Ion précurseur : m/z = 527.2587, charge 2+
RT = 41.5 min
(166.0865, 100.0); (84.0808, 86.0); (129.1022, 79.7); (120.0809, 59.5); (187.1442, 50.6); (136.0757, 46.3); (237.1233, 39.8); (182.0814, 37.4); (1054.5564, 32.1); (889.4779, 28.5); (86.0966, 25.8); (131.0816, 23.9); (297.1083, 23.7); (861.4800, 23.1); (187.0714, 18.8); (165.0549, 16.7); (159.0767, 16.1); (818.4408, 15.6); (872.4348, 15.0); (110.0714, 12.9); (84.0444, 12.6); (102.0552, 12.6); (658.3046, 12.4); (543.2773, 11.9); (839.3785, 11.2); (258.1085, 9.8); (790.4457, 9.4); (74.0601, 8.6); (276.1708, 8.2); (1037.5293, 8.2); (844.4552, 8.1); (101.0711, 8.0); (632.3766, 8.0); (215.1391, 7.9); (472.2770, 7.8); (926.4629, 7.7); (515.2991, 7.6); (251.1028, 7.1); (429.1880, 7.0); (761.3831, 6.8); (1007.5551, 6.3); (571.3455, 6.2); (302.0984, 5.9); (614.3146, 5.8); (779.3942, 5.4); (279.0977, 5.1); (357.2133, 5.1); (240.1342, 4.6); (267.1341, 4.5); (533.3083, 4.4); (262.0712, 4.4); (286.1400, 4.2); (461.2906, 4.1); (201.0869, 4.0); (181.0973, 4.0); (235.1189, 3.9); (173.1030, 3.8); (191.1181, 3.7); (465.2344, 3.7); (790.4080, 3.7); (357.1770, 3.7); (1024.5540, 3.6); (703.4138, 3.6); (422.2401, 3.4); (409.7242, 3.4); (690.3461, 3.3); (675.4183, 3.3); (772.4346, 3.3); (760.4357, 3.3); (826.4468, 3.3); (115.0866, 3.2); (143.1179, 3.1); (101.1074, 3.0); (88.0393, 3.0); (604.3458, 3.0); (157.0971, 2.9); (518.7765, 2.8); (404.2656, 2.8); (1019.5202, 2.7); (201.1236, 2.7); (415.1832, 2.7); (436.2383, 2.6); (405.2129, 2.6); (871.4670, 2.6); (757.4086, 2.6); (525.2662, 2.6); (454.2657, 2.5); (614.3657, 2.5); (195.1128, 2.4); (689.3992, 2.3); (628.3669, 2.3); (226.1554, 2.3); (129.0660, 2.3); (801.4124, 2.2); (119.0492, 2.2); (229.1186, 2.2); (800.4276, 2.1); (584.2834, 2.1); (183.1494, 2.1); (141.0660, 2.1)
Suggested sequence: TLKEVGEDY, confident
PTMs: none
Molecular formula: C46H72N10O18
Theoretical neutral mass: 1052.5026 Da
Error: +0.2 ppm
Cleavages seen: 6 of 8
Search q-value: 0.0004
Protein: Rho guanine nucleotide exchange factor 12 (ARHGEF12, Q9NZN5)
Organism: Homo sapiens
Fragment annotation: 74.0601 a1, 84.0444 immonium E-H2O, 84.0808 immonium K-NH3, 86.0966 immonium L/I, 88.0393 immonium D, 101.1074 immonium K, 102.0552 immonium E, 136.0757 immonium Y, 182.0814 y1, 187.1442 a2, 215.1391 b2, 279.0977 y2-H2O, 286.1400 internal EVG, 297.1083 y2, 302.0984 internal GED, 357.2133 internal KEV, 415.1832 internal EVGE, 454.2657 b4-H2O, 472.2770 b4, 571.3455 b5, 628.3669 b6, 757.4086 b7, 839.3785 y7, 872.4348 b8

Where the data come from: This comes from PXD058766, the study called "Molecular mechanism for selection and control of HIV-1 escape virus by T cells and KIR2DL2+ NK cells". The study covers Homo sapiens and Human immunodeficiency virus 1. Recorded for this sample: strain: CD4.221-C*12:02; material: B lymphoblastoid cells; treatment: HIV-1 NL4-3 PolV472A infection; genotype: virus Pol V472A mutant; time: 3 days post infection; extract: HLA class I peptides (W6/32 immunoprecipitation); fraction: even fraction pool. Enzyme field: none; sample not digested. Measured on Q Exactive HF.